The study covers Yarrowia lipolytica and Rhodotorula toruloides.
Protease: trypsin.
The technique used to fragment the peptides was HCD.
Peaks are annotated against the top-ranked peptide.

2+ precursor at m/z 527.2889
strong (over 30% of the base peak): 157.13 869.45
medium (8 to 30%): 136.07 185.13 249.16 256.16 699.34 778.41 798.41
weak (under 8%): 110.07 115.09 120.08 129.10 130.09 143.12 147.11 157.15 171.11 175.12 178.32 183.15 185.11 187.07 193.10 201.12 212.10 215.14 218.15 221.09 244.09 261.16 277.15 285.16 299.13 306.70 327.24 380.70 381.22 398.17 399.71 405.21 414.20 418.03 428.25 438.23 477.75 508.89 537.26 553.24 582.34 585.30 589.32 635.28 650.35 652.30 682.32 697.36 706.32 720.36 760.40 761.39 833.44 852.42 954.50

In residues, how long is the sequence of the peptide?
It contains 10 residues.

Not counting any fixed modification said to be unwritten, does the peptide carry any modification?
No, none to report.

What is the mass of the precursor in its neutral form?
It is 1052.563 Da, since (m/z − 1.00728) × 2 gives that value.

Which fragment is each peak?
- imm. F, 120.08
- y1-H2O, 129.10
- y1-NH3, 130.09
- imm. Y, 136.07
- int AV-CO, 143.12
- y1, 147.11
- a2, 157.13
- int AV, 171.11
- b2, 185.13
- int GY-CO, 193.10
- y2-NH3, 201.12
- y2, 218.15
- int GY, 221.09
- b3, 256.16
- int AVN, 285.16
- y3, 381.22
- y7²⁺, 399.71
- y4, 438.23
- y5, 585.30
- y6-NH3, 682.32
- y6, 699.34
- y7, 798.41
- y8-NH3, 852.42
- y8, 869.45

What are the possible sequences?
AIAVNFGYAK, probability 0.99
Apparently also in the isolation window: YIQIFENK [z=2] - y2 261.16, b2 277.15, b3 405.21, y4 537.26, y5 650.35, y6 778.41